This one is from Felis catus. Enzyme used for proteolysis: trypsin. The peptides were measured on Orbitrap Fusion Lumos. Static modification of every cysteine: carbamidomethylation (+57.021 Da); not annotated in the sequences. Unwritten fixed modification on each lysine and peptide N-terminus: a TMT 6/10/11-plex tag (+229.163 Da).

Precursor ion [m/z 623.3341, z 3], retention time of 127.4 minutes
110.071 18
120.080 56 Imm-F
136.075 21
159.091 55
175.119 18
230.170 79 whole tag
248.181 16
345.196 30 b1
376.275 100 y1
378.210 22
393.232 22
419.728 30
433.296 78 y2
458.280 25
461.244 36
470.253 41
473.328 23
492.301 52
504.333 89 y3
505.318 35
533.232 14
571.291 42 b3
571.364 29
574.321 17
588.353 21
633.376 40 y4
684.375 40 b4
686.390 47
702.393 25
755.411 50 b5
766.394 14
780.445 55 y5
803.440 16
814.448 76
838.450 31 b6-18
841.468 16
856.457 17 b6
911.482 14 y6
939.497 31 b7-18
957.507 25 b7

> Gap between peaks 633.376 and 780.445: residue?
They sit 147.069 apart, and that matches phenylalanine (F) (residue mass 147.068).

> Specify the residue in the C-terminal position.
Lysine [K].

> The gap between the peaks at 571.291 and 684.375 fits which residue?
Gap 113.084: leucine or isoleucine (L/I), residue mass 113.084.

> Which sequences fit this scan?
DPELATTMFEAGK
Conf.: 99%

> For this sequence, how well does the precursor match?
Error +0.1 ppm vs. calculated m/z 623.3340.